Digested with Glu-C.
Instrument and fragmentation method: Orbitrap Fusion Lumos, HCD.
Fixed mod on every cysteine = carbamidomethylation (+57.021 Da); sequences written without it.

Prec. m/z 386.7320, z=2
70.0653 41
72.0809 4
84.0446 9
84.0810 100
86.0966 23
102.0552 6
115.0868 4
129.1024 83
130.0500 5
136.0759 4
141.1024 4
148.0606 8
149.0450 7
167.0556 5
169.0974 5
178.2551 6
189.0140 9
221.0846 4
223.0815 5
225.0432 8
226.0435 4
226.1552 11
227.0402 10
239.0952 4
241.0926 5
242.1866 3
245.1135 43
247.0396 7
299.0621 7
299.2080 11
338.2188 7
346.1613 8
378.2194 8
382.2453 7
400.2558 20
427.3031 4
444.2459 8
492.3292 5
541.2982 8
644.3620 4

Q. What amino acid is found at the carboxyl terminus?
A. Glutamate [E].

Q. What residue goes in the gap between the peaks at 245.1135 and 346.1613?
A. Subtraction gives 101.0478, which matches the residue mass of threonine (T) (101.0477).

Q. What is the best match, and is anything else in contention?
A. KGIKTPE (98%)

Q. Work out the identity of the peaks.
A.
imm P: 70.0653
imm E-H2O: 84.0446
imm K-NH3: 84.0810
imm L/I: 86.0966
imm E: 102.0552
y1-H2O+: 130.0500
y1+: 148.0606
b2-NH3+: 169.0974
y2+: 245.1135
b3+: 299.2080
y3+: 346.1613
parent-NH3++: 378.2194
internal GIKT: 400.2558
b4+: 427.3031
y6+: 644.3620

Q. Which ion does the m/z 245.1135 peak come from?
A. That peak, m/z 245.1135, is y2+: the last 2 residues (PE), charge 1+.

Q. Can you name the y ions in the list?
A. y1, y2, y3 and y6.

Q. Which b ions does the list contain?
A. b3 and b4.

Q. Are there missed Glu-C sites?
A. No, none.